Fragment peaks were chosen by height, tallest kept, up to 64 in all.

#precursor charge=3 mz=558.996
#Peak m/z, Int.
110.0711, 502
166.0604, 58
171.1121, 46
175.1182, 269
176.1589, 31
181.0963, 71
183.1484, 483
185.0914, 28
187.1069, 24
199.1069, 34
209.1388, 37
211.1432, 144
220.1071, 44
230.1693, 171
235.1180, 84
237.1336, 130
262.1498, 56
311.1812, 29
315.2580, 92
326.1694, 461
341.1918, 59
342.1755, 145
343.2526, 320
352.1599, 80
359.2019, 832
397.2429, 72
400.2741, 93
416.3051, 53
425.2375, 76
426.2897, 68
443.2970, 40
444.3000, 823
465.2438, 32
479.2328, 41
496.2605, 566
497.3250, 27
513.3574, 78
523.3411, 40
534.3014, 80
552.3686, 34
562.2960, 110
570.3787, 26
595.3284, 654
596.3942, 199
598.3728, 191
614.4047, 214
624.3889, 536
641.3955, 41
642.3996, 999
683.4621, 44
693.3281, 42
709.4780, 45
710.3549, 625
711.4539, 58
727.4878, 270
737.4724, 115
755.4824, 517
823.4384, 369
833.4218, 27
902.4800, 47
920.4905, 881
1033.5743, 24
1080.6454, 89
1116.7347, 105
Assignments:
110.0711 → imm. H
171.1121 → int(TP-CO)
175.1182 → y1+
181.0963 → int(TP-H2O)
183.1484 → int(LP-CO)
185.0914 → int(PS)
199.1069 → int(TP)
209.1388 → int(VH-CO)
211.1432 → int(LP)
230.1693 → whole tag
235.1180 → int(HP)
237.1336 → int(VH)
262.1498 → y2+
315.2580 → a1+
326.1694 → int(PLD)
341.1918 → y3-H2O+
342.1755 → y3-NH3+
343.2526 → b1+
352.1599 → int(DVH)
359.2019 → y3+
416.3051 → a2+
425.2375 → int(PLDV)
426.2897 → b2-H2O+
444.3000 → b2+
465.2438 → int(LDVH)
479.2328 → y4-NH3+
496.2605 → y4+
513.3574 → a3+
523.3411 → b3-H2O+
562.2960 → int(PLDVH)
595.3284 → y5+
614.4047 → a4+
624.3889 → b4-H2O+
642.3996 → b4+
693.3281 → y6-NH3+
710.3549 → y6+
727.4878 → a5+
737.4724 → b5-H2O+
755.4824 → b5+
823.4384 → y7+
902.4800 → y8-H2O+
920.4905 → y8+
1033.5743 → y9+
1080.6454 → b8+
Call: [TMT6plex]-LTPTLPLDVHPSR
Probability correct: 0.99
Modified residues: a TMT 6/10/11-plex tag on the N-terminus
Formula: C73[13C]4H128N19[15N]O21
Calculated monoisotopic mass: 1673.9667 Da
Matched intensity: 90%
Cleavages seen: 11 of 12
Protein match: Tripeptidyl-peptidase 2 (NEMVEDRAFT_v1g176183, A7T1C0)
Residues: 919-931
Species: Nematostella vectensis
Residues whose order the peaks leave open: P3-T4

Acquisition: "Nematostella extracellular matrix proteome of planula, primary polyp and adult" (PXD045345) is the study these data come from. The sample was prepared from Nematostella vectensis. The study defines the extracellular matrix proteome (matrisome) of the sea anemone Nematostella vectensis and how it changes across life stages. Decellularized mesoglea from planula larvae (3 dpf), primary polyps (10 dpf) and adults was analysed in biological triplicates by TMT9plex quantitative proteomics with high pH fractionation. Digestion of the proteins employed trypsin. Recorded on Q Exactive.